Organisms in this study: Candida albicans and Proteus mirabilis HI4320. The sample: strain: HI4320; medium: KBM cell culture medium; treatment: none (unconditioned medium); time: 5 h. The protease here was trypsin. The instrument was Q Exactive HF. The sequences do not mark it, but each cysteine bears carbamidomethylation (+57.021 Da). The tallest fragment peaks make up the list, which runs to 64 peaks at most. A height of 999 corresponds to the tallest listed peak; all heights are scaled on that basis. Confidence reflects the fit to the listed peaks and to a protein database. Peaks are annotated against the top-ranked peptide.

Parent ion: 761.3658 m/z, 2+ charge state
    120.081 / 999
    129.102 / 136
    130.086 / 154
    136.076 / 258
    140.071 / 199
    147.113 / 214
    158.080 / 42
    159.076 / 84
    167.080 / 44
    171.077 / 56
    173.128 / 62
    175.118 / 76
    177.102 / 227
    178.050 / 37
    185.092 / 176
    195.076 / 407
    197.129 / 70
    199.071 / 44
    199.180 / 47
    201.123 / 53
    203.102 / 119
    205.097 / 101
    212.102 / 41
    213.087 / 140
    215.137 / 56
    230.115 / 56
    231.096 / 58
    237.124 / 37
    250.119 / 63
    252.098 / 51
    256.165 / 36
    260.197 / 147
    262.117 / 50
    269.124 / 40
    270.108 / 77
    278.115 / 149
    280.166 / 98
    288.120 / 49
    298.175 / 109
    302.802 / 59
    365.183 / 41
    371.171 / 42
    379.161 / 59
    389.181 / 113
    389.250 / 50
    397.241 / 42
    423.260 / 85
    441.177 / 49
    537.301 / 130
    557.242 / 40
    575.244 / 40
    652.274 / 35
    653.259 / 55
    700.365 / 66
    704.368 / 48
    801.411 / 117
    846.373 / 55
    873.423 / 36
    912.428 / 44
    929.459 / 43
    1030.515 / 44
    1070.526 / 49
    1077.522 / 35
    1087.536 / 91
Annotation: 147.113 = y(1) +K; 260.197 = y(2) +L; 423.260 = y(3) +Y; 537.301 = y(4) +N; 700.365 = y(5) +Y; 801.411 = y(6) +T; 929.459 = y(7) +Q; 1030.515 = y(8) +T; 1087.536 = y(9) +G; 231.096 = b(2) +ET; 288.120 = b(3) +G; 129.102 = y(1)-H2O; 130.086 = y(1)-NH3; 1070.526 = y(9)-NH3; 213.087 = b(2)-H2O; 270.108 = b(3)-H2O; 575.244 = b(6)-H2O; 203.102 = a(2); 159.076 = internal-TG; 177.102 = internal-GF-CO; 205.097 = internal-GF; 250.119 = internal-YN-CO; 262.117 = internal-GFG; 278.115 = internal-YN; 379.161 = internal-TYN; 441.177 = internal-YNY; 120.081 = immonium F; 136.076 = immonium Y
First choice: ETGFGTQTYNYLK
Confidence in the match: high
Modifications: none
Chemical formula: C69H100N16O23
Precursor error: +1.5 ppm
Explained intensity: 60%
Cleavages seen: 11 of 12
Source protein: Flagellar hook-associated protein 2 (fliD, B4EYK6)
Protein positions: 392-404
Measured neutral mass: 1520.717 Da